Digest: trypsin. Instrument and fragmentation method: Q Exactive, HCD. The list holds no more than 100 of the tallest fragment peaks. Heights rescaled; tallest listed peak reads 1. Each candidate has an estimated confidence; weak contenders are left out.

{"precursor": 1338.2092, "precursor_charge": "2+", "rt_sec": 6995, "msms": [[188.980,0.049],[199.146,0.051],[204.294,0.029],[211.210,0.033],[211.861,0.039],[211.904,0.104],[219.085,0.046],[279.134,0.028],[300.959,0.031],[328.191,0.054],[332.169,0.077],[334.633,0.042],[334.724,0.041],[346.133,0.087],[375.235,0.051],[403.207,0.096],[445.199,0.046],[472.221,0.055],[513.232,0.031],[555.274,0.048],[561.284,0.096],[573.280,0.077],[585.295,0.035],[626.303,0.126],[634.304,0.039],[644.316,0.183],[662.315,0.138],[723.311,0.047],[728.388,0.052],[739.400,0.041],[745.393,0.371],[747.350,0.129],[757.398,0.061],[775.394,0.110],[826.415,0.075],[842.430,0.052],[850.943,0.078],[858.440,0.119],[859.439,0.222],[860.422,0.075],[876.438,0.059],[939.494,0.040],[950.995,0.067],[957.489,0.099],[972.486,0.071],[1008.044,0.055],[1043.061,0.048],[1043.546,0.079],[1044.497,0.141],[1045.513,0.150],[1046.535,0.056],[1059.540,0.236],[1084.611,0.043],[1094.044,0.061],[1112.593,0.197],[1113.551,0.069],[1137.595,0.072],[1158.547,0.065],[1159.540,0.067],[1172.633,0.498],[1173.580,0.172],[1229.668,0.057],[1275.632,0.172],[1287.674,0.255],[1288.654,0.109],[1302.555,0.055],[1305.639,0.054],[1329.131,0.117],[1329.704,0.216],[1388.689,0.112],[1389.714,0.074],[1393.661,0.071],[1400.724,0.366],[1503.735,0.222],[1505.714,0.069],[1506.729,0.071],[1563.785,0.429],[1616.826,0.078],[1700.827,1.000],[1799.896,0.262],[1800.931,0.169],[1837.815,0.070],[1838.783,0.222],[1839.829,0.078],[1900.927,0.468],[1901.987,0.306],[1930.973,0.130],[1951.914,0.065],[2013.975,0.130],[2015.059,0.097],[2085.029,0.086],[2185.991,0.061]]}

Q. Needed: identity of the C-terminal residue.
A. R (arginine).

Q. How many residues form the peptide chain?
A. It contains 25 residues.

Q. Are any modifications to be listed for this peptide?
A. Negative.

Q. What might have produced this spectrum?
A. SMIASTAITVHYLDLSLNPSGEVTR
Confidence: 0.99

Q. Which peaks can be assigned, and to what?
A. 1700.83 (y(15)) | 1172.63 (y(11)) | 1563.79 (y(14)) | 745.39 (y(7)) | 1400.72 (y(13)) | 1799.90 (y(16)) | 1287.67 (y(12)) | 1059.54 (y(10)) | 859.44 (y(8)) | 1503.74 (b(14)) | 1112.59 (b(11)) | 644.32 (b(7)-H2O) | 1275.63 (b(12)) | 662.32 (b(7)) | 1930.97 (b(18)) | 858.44 (b(9)-H2O) | 775.39 (b(8)) | 957.49 (b(10)-H2O) | 403.21 (b(4)) | 850.94 (y(15)^2) | 1616.83 (b(15)) | 332.17 (b(3)) | 573.28 (b(6)-H2O) | 951.00 (y(17)^2) | 757.40 (b(8)-H2O) | 876.44 (b(9)) | 472.22 (b(5)-H2O) | 842.43 (y(15)-NH3^2) | 375.24 (y(3)) | 1043.06 (y(19)^2)

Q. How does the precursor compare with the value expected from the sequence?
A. Theoretical m/z = 1338.1891, thus error = +15.0 ppm.